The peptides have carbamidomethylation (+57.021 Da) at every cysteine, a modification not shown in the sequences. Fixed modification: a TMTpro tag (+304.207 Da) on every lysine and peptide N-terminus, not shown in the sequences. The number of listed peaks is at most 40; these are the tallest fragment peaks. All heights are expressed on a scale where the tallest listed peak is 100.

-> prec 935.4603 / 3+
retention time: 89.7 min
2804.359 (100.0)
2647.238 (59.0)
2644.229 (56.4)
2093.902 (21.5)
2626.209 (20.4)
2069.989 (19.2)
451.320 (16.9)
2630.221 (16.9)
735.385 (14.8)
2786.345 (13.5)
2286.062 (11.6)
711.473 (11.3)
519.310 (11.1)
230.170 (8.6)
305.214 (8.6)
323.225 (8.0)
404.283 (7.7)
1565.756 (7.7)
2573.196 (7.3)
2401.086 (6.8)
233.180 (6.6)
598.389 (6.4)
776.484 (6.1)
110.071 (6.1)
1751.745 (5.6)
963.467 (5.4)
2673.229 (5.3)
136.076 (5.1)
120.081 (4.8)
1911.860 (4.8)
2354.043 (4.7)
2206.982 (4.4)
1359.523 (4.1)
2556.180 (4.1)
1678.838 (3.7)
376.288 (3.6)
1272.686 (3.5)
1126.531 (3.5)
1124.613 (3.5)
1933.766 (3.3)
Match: VDTDGNGYISCNELNDLFK and a sodium ion in place of a proton (+21.982 Da), position not fixed by the fragments
Assignment confidence: high
Protein match: Lymphocyte cytosolic protein 1 (Lcp1, A0A8I6G984) | Position in protein: 113-131 | Organism: Rattus norvegicus | Observed mass: 2803.359 Da
Interpreted peaks: 451.320 is y1 | 598.389 is y2 | 711.473 is y3 | 1565.756 is y10 | 1678.838 is y11 | 2069.989 is y15 | 2286.062 is y17 | 2401.086 is y18 | 404.283 is b1 | 519.310 is b2 | 735.385 is b4 | 963.467 is b7 | 1126.531 is b8 | 1751.745 is b13 | 2093.902 is b16 | 2206.982 is b17 | 2354.043 is b18 | 376.288 is a1 | 2804.359 is precursor | 120.081 is Imm-F | 136.076 is Imm-Y | 305.214 is cleaved tag

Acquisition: Material from Rattus norvegicus was analysed. Conditions of this sample: material: hippocampus; time: aged (70 weeks old at start); tmt mix: ethanol gavage and water gavage rats; fraction: 21. Digestion enzyme: trypsin. Data were collected on Q Exactive HF.